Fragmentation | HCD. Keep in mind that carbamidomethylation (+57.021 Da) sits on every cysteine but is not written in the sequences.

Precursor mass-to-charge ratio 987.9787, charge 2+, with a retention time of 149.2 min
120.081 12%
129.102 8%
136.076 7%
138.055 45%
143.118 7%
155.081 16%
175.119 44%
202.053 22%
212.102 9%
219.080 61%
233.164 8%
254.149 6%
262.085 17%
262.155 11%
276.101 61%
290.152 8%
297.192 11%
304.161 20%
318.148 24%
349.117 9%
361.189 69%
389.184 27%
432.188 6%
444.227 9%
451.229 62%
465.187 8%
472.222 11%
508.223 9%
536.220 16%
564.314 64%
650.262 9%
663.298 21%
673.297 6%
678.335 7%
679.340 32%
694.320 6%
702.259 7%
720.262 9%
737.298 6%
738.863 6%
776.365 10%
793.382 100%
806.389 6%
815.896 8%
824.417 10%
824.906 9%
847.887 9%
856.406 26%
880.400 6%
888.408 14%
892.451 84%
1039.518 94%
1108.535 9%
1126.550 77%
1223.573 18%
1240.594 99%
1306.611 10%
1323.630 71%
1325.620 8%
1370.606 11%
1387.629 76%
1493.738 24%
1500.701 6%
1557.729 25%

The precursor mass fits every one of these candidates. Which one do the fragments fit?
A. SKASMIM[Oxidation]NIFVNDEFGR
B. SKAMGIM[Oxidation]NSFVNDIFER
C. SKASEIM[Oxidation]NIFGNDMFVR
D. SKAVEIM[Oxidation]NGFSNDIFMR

Option: B; peptide: SKAMGIM[Oxidation]NSFVNDIFER.

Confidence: highly likely, 85%
Peak assignments: 175.12 y1, 304.16 y2, 451.23 y3, 564.31 y4, 679.34 y5, 793.38 y6, 892.45 y7, 1039.52 y8, 1126.55 y9, 1240.59 y10, 1387.63 y11, 694.32 y11^2+, 1500.70 y12, 1557.73 y13, 1108.54 y9-H2O, 1223.57 y10-NH3, 1323.63 y11-CH4SO, 1370.61 y11-NH3, 1493.74 y13-CH4SO, 262.09 int(M[Oxidation]N), 318.15 int(GIM[Oxidation]), 349.12 int(M[Oxidation]NS), 361.19 int(FVN), 432.19 int(GIM[Oxidation]N), 120.08 F immonium